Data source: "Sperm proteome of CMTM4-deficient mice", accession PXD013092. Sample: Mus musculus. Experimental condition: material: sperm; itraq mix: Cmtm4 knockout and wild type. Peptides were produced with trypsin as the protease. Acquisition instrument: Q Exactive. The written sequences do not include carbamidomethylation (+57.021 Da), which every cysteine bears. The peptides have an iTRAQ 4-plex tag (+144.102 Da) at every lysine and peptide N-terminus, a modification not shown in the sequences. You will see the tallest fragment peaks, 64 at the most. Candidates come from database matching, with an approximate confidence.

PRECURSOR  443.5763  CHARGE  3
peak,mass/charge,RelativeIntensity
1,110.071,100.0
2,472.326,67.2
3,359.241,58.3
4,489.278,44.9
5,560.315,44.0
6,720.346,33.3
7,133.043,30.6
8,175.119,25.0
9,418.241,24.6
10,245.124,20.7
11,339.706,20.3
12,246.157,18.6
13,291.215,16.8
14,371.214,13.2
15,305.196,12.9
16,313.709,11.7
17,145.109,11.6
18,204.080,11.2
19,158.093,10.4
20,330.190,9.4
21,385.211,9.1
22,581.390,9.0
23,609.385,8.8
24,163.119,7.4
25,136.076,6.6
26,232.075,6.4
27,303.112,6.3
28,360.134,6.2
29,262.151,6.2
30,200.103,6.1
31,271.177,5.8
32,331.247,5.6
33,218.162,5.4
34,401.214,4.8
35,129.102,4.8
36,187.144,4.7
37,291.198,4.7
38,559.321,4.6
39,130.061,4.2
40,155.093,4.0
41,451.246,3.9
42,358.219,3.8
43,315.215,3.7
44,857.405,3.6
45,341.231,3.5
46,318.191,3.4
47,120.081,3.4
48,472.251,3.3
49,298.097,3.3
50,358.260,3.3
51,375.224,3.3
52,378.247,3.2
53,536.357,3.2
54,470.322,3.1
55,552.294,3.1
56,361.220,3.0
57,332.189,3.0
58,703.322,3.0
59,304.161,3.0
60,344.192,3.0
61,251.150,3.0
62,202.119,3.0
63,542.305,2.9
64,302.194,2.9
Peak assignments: 110.071 is H immonium | 472.326 is b3 | 359.241 is b2 | 489.278 is y5 | 560.315 is y6 | 720.346 is y7 | 133.043 is C(cam) immonium | 175.119 is y1 | 418.241 is y4 | 245.124 is y2-NH3 | 246.157 is b1 | 305.196 is b4²⁺ | 145.109 is intact tag | 204.080 is internal CA-CO | 158.093 is y1-NH3 | 385.211 is b5²⁺ | 581.390 is a4 | 609.385 is b4 | 232.075 is internal CA | 303.112 is internal CAA | 360.134 is internal CAAG | 262.151 is y2 | 200.103 is internal AAG | 331.247 is a2 | 218.162 is a1 | 401.214 is y4-NH3 | 857.405 is y8 | 341.231 is b2-H2O | 472.251 is y5-NH3 | 298.097 is internal HC | 361.220 is y3 | 703.322 is y7-NH3 | 344.192 is y3-NH3 | 251.150 is internal LH | 542.305 is y6-H2O
Candidates, best first:
1. TLLHCAAGVSR (0.99)
Modifications: only the fixed ones; Calculated monoisotopic mass: 1327.7152 Da; Precursor error: -6.1 ppm; Precursor neutral mass: 1327.707 Da; Stretches of unproven order: none